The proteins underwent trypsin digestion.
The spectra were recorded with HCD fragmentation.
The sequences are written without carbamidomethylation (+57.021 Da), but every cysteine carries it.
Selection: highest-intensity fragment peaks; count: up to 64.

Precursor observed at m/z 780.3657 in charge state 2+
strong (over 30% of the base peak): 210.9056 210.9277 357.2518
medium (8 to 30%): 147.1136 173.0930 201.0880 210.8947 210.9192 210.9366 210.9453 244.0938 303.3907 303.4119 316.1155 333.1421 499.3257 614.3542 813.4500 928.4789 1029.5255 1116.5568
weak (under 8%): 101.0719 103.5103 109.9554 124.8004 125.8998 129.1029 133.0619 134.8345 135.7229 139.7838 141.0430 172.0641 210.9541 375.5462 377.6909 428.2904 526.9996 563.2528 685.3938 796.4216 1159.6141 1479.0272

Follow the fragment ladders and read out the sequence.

With m/z 780.3657 and charge 2+, the precursor has a neutral mass of 1558.717 Da.

The y ladder begins at 19.018 (water plus a proton) and is read from the C-terminus:
y1 147.1136: +128.0958 = K
y3 357.2518: +210.1382 = a mass that would fit L/I + P
y4 428.2904: +71.0386 = A
y5 499.3257: +71.0353 = A
y6 614.3542: +115.0285 = D
y7 685.3938: +71.0396 = A
y8 813.4500: +128.0562 = Q
y9 928.4789: +115.0289 = D
y10 1029.5255: +101.0466 = T
y11 1116.5568: +87.0313 = S
Intact peptide (MH+) less the final y ion: 443.17 = a gap of unknown composition

The b series goes from the N-terminus, and its starting value is a proton (1.007):
b2 201.0880: +200.0807 = a mass that would fit A + E
b3 316.1155: +115.0275 = D

b 316.1155 plus y 1116.5568 differs from the neutral mass plus two protons by 128.06 = Q

These steps get as far as <gap 200.0807>DQSTDQADAA<gap 210.1382>K, leaving the gaps open.

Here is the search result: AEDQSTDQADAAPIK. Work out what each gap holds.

AE weighs 200.080, for the gap of 200.0807.
PI weighs 210.137, for the gap of 210.1382.
Peptide mass: 1558.711 Da (calculated).

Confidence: 0.99
Fragment ions:
m/z 147.1136: y1
m/z 357.2518: y3
m/z 428.2904: y4
m/z 499.3257: y5
m/z 614.3542: y6
m/z 685.3938: y7
m/z 813.4500: y8
m/z 928.4789: y9
m/z 1029.5255: y10
m/z 1116.5568: y11
m/z 201.0880: b2
m/z 316.1155: b3
m/z 129.1029: y1-H2O
m/z 796.4216: y8-NH3
m/z 173.0930: a2
m/z 101.0719: Q immonium